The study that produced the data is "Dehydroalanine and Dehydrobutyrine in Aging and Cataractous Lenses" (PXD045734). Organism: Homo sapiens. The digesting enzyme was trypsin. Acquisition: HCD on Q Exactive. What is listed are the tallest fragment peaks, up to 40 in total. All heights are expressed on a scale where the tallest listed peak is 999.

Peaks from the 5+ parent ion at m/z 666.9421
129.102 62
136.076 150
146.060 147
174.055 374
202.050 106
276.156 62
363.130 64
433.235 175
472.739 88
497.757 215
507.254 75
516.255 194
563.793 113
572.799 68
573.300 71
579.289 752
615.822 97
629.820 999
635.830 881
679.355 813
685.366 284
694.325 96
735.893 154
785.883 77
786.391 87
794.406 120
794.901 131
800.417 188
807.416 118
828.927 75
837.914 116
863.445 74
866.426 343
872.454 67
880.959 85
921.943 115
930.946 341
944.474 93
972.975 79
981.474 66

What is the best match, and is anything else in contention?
{"FRFNEIHSLNVLEGSW(diox)VLYELSNYRGR": "90%"}

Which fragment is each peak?
276.156 → y4²⁺
433.235 → y7²⁺
497.757 → y8²⁺
579.289 → y9²⁺
635.830 → y10²⁺
685.366 → y11²⁺
794.406 → y12²⁺
837.914 → y13²⁺
866.426 → y14²⁺
930.946 → y15²⁺
694.325 → b5
807.416 → b6
944.474 → b7
472.739 → b7²⁺
516.255 → b8²⁺
572.799 → b9²⁺
629.820 → b10²⁺
679.355 → b11²⁺
735.893 → b12²⁺
800.417 → b13²⁺
828.927 → b14²⁺
981.474 → b16²⁺
785.883 → y12-NH3²⁺
921.943 → y15-H2O²⁺
507.254 → b8-H2O²⁺
563.793 → b9-H2O²⁺
863.445 → b15-H2O²⁺
363.130 → int(GSW(diox))
136.076 → Y immonium
573.300 → b9²⁺ isotope
786.391 → y12-NH3²⁺ isotope
794.901 → y12²⁺ isotope